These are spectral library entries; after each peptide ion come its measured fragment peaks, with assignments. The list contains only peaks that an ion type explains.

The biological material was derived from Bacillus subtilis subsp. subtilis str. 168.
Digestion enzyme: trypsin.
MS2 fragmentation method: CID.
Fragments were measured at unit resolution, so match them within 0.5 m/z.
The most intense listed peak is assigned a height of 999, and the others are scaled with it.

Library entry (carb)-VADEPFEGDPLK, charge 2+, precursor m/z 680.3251
357.2 107 y3
472.3 97 y4
516.3 67 y9 2+
529.3 147 y5
609.4 258 y11 2+
671.3 515 p-H2O 2+
902.5 999 y8
1031.7 99 y9
1146.6 98 y10
1213.7 86 b11
1217.6 130 y11
How sure: very likely, 85%